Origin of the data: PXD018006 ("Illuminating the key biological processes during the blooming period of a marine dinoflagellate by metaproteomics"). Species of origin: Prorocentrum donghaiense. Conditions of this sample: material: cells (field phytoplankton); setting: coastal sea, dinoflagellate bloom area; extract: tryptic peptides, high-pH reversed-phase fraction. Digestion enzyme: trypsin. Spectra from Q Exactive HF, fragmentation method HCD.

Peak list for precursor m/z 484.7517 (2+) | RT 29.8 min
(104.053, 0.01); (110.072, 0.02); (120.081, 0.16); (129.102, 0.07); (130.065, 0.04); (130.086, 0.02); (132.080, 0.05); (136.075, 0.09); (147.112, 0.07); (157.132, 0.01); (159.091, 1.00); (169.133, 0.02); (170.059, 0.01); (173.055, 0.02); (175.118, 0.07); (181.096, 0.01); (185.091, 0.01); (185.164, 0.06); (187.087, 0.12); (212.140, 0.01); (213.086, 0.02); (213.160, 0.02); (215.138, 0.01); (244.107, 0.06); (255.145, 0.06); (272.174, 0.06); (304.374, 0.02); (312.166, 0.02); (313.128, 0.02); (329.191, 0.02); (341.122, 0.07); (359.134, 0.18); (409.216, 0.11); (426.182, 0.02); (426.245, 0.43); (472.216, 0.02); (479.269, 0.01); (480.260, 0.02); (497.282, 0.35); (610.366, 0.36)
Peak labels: 175.118: y(1) +R, 272.174: y(2) +P, 329.191: y(3) +G, 426.245: y(4) +P, 497.282: y(5) +A, 610.366: y(6) +L, 173.055: b(2) +DG, 359.134: b(3) +W, 472.216: b(4) +L, 255.145: y(2)-NH3, 312.166: y(3)-NH3, 409.216: y(4)-NH3, 480.260: y(5)-NH3, 341.122: b(3)-H2O, 244.107: internal GW, 159.091: imm(W)
Suggested sequence: DGWLAPGPR
Posterior probability: 99%
Alternatives: none
Chemical formula: C44H65N13O12 | Calculated monoisotopic mass: 967.4876 Da | Mass error: +1.3 ppm | Share of listed intensity explained: 75% | Backbone bonds with an ion: 7 of 8 | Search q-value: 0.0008 | Measured neutral mass: 967.489 Da